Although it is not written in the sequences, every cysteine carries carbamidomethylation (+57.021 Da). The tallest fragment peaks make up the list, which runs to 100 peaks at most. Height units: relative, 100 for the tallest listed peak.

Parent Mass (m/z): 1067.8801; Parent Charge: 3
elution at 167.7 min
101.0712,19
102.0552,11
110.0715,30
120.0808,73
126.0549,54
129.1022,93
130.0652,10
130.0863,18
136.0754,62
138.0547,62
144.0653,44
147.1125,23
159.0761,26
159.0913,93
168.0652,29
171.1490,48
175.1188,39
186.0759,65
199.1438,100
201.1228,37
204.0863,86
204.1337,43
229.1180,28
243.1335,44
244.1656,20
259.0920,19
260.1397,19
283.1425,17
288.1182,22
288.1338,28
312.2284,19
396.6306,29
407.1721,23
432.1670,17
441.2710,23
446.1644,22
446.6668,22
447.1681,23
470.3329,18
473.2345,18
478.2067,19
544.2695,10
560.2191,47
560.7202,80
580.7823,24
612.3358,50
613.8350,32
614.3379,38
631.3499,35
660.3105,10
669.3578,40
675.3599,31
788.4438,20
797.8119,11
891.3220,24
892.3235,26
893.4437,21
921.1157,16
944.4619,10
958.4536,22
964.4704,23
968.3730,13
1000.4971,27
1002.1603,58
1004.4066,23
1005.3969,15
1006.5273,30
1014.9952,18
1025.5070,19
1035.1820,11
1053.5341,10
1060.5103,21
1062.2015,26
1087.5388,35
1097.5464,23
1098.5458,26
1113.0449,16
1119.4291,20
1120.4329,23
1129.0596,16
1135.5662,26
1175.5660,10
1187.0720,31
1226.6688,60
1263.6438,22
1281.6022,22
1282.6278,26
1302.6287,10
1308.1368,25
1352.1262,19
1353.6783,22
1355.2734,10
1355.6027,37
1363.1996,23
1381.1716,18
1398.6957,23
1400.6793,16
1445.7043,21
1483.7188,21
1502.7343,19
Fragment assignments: 199.1438 [b2], 129.1022 [y1-H2O], 120.0808 [immonium F], 171.1490 [a2], 204.1337 [y2], 631.3499 [y6], 1006.5273 [y9], 1282.6278 [y11], 1098.5458 [b18++], 1135.5662 [y10], 1062.2015 [parent-NH3+++], 147.1125 [y1], 441.2710 [b4], 1353.6783 [y12], 1445.7043 [y24++], 893.4437 [y8], 101.0712 [immonium Q], 312.2284 [b3], 1025.5070 [b17-NH3++], 130.0863 [y1-NH3], 1381.1716 [y23++], 1129.0596 [y19++], 102.0552 [immonium E]
Plausible peptides:
* VVIEFNKDQLEEFKEAFELFDRVGDGK [90%]
Elemental formula: C146H221N35O46
Monoisotopic mass: 3200.6030 Da
Mass error: +4.8 ppm
Protein: Myosin light chain 6B (MYL6B, P14649)
Organism: Homo sapiens
Observed mass: 3200.618 Da

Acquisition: This one is from Homo sapiens. Enzyme: trypsin. Dissociation method: HCD.